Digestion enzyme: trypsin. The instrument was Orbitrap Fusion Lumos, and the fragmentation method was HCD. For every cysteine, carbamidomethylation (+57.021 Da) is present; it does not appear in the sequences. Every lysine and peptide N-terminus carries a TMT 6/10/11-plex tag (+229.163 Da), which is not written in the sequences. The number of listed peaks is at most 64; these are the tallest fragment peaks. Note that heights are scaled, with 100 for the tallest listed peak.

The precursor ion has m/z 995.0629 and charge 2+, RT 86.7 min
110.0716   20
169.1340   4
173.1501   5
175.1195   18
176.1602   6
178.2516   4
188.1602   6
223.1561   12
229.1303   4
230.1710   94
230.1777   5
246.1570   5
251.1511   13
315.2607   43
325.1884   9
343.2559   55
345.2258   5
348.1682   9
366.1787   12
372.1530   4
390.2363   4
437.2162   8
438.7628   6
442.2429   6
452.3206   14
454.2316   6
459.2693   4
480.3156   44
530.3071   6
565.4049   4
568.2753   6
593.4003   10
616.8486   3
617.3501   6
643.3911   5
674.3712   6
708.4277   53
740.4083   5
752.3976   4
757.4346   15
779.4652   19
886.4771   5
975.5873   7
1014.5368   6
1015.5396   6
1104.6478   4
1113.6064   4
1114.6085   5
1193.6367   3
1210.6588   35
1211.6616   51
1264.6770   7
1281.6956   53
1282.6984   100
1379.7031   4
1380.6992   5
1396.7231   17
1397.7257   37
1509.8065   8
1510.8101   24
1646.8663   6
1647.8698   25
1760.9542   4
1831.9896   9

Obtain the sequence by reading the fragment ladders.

A neutral mass of 1988.111 Da follows from the precursor at m/z 995.0629 with charge 2+.

Series: y; read from: C-terminus; start: water plus a proton (19.018):
y1 175.1195: +156.1017 = R
y2 246.1570: +71.0375 = A
y3 345.2258: +99.0688 = V
y4 459.2693: +114.0435 = N
y5 530.3071: +71.0378 = A
y6 643.3911: +113.0840 = L/I
y7 757.4346: +114.0435 = N
y8 886.4771: +129.0425 = E
y9 1014.5368: +128.0597 = Q
y10 1113.6064: +99.0696 = V
y11 1210.6588: +97.0524 = P
y12 1281.6956: +71.0368 = A
y13 1396.7231: +115.0275 = D
y14 1509.8065: +113.0834 = L/I
y15 1646.8663: +137.0598 = H
Final y -> MH+: 342.25 = L/I with the terminal +229.16

b series, reading in from the N-terminus, initial value a proton (1.007):
b1 343.2559: +342.2486 = L/I with the terminal +229.16
b2 480.3156: +137.0597 = H
b3 593.4003: +113.0847 = L/I
b4 708.4277: +115.0274 = D
b5 779.4652: +71.0375 = A
b7 975.5873: +196.1221 = a gap that fits P + V (order open)

IHLDAPVQENLANVAR, calculated mass 1988.101 Da, is the peptide that was matched. The steps do not tell L from I, so the letters chosen there are not shown by the ladders.

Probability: 0.99
Fragment assignments:
- H immonium, 110.0716
- y1, 175.1195
- int HL-CO, 223.1561
- y2-NH3, 229.1303
- intact tag, 230.1710
- y2, 246.1570
- int HL, 251.1511
- a1, 315.2607
- int PVQ, 325.1884
- b1, 343.2559
- y3, 345.2258
- int HLD, 366.1787
- int QEN, 372.1530
- int HLDA, 437.2162
- y4-NH3, 442.2429
- a2, 452.3206
- int PVQE, 454.2316
- y4, 459.2693
- b2, 480.3156
- y5, 530.3071
- a3, 565.4049
- int PVQEN, 568.2753
- b3, 593.4003
- b9++, 616.8486
- y6, 643.3911
- b4, 708.4277
- y7-NH3, 740.4083
- y7, 757.4346
- b5, 779.4652
- y8, 886.4771
- b7, 975.5873
- y9, 1014.5368
- y9 isotope, 1015.5396
- y10, 1113.6064
- y10 isotope, 1114.6085
- y11-NH3, 1193.6367
- y11, 1210.6588
- y11 isotope, 1211.6616
- y12-NH3, 1264.6770
- y12, 1281.6956
- y13-NH3, 1379.7031
- y13-NH3 isotope, 1380.6992
- y13, 1396.7231
- y14, 1509.8065
- y15, 1646.8663